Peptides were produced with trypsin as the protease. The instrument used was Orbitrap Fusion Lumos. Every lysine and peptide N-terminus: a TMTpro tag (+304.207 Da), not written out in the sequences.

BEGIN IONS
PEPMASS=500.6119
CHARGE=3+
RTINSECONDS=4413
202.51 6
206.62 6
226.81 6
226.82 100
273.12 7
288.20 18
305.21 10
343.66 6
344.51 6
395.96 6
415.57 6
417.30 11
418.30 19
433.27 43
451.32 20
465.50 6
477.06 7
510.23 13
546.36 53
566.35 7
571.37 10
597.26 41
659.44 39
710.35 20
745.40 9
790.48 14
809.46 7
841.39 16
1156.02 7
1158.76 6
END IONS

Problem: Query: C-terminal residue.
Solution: Arginine, written R.

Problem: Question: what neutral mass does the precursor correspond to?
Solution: Subtract 1.00728 from the m/z and multiply the result by 3: 1498.814 Da.

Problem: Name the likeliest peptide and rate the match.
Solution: QLLMISGYDR
Reliability: very high

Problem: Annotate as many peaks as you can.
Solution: {"b2": 546.36, "b1": 433.27, "y5": 597.26, "b3": 659.44, "y6": 710.35, "y7": 841.39, "b4": 790.48, "y4": 510.23, "cleaved tag": 305.21, "y2-NH3": 273.12}

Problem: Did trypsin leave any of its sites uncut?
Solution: No site was missed.

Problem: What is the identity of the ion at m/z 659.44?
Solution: The annotation at m/z 659.44 is b3, which stands for the first 3 residues (QLL), charge 1+.

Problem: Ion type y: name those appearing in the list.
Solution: y4, y5, y6 and y7.

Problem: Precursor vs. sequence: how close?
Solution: The mass error is 0.0 ppm, as the calculated m/z is 500.6119.